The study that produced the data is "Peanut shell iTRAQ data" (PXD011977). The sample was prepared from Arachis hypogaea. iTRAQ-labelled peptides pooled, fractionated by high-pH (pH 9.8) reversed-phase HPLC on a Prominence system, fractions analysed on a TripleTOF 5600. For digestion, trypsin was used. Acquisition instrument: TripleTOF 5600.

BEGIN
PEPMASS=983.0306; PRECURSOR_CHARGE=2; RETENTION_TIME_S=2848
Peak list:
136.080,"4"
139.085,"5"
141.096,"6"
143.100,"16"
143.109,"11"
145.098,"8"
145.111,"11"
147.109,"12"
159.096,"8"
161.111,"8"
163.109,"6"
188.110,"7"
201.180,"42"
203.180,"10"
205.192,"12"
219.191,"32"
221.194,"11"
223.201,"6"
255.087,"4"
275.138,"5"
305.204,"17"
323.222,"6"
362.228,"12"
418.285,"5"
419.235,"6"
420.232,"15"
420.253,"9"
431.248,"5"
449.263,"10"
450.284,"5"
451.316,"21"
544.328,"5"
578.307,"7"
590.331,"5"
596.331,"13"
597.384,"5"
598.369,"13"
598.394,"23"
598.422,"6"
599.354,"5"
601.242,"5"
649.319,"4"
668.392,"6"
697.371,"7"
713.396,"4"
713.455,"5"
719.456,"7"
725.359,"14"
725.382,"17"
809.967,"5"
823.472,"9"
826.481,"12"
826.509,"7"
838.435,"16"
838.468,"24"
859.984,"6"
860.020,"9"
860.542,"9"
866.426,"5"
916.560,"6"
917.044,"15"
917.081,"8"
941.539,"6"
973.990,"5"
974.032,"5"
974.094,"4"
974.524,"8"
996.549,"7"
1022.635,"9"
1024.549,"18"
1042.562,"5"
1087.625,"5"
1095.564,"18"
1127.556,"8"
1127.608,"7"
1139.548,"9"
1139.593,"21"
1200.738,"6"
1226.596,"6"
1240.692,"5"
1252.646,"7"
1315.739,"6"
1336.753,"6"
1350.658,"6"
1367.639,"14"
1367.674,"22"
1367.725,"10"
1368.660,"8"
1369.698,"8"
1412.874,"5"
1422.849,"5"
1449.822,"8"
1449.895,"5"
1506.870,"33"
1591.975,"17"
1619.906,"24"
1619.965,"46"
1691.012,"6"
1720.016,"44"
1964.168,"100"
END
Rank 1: [+304.2054]-GSFELWDLDFK[+304.2054]
Estimated confidence: high
Chemical formula: C79[13C]14H137N19[15N]2O25 | Monoisotopic mass: 1964.0505 Da | Explained intensity: 20% | Backbone bonds with an ion: 10 of 10 | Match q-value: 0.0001 | Stretches of unproven order: none
Peak assignments: b1 = 362.228, b2-H2O = 431.248, b2 = 449.263, y1 = 451.316, b3 = 596.331, y2 = 598.394, b4 = 725.382, y4 = 826.509, b5 = 838.468, y5 = 941.539, prec-H2O^2 = 974.032, prec-NH3^2 = 974.524, a6 = 996.549, b6 = 1024.549, y6 = 1127.608, b7 = 1139.548, y7 = 1240.692, b8 = 1252.646, b9 = 1367.674